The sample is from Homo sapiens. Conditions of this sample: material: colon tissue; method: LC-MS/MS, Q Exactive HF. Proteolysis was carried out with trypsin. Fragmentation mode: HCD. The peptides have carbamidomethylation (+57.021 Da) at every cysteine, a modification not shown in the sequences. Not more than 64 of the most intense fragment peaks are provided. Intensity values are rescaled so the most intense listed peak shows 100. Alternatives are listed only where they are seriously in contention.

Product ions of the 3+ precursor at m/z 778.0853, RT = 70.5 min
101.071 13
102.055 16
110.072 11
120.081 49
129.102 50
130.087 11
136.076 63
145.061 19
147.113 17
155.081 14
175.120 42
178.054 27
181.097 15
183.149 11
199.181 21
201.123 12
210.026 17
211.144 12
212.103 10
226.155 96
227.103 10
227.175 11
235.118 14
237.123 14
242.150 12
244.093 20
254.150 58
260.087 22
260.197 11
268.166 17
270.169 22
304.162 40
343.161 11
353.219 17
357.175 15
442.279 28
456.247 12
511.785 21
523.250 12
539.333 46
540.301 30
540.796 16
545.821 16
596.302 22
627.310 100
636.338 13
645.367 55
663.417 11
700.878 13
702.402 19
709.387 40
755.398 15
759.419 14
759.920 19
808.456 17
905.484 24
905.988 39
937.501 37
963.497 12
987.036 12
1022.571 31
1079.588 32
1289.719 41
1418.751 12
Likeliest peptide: [Acetyl]-M[Oxidation]GLVDQLVEPLGPGLKPPEER - 90%
Modified residues: acetylation on the N-terminus and oxidation on M1
Molecular formula: C103H170N26O33S
Calculated mass: 2331.2144 Da
Matched intensity: 39%
Protein's organism: Homo sapiens
Peaks accounted for:
y1 +R	175.120
y2 +E	304.162
y5 +PPE	627.310
y6 +K	755.398
y9 +PGL	1022.571
y9(2+)	511.785
y10 +G	1079.588
y10(2+)	540.301
y12 +PL	1289.719
y12(2+)	645.367
y13 +E	1418.751
y14(2+) +V	759.419
y17(2+) +DQL	937.501
y18(2+) +V	987.036
y13-H2O(2+)	700.878
internal-GPG	212.103
internal-PLG	268.166
internal-VDQ	343.161
internal-DQL	357.175
internal-LVDQ	456.247
immonium Q	101.071
immonium E	102.055
y14(2+)+i	759.920